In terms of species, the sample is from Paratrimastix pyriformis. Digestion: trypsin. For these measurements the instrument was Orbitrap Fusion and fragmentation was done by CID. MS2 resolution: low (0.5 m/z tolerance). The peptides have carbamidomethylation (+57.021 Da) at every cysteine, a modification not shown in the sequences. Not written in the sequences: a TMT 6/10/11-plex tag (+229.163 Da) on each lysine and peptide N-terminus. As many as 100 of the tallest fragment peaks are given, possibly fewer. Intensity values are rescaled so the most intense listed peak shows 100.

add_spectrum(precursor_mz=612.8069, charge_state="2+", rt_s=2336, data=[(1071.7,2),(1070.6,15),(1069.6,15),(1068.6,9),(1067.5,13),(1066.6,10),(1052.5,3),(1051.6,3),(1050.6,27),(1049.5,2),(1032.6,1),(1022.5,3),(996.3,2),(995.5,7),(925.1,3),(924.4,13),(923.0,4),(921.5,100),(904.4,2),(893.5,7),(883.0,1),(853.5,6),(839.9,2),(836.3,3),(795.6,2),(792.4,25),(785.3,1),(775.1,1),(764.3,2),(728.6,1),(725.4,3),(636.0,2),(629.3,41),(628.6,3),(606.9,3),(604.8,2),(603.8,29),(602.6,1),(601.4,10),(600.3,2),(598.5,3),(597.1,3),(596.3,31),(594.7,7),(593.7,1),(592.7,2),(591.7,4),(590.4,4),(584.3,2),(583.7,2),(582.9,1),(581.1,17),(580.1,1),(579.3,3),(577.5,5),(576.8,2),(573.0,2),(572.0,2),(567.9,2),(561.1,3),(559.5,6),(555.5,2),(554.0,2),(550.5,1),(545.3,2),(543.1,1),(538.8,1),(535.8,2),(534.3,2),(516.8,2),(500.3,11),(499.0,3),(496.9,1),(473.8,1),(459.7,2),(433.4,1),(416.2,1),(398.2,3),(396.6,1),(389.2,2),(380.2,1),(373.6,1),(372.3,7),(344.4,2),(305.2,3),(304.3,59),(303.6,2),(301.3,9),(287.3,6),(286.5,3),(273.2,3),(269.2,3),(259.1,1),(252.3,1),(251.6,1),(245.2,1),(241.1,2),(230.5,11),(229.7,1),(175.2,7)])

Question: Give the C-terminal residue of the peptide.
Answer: Arginine (R)

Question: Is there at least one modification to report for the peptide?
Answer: No.

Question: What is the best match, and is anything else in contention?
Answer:
* AAQEYEER (0.99)

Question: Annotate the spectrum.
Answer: 175.2 (y1), 304.3 (y2), 596.3 (y4), 725.4 (y5), 853.5 (y6), 924.4 (y7), 301.3 (b1), 372.3 (b2), 500.3 (b3), 629.3 (b4), 792.4 (b5), 921.5 (b6), 1050.6 (b7), 579.3 (y4-NH3), 836.3 (y6-NH3), 273.2 (a1), 344.4 (a2), 601.4 (a4), 893.5 (a6), 1022.5 (a7), 603.8 (p-H2O++), 1051.6 (b7 isotope)

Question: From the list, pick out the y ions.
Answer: y1, y2, y4, y5, y6 and y7.

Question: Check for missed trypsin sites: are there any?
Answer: There are none.

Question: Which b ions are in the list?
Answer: b1, b2, b3, b4, b5, b6 and b7.

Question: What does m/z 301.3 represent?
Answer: At m/z 301.3: b1, corresponding to the first residue (A), charge 1+.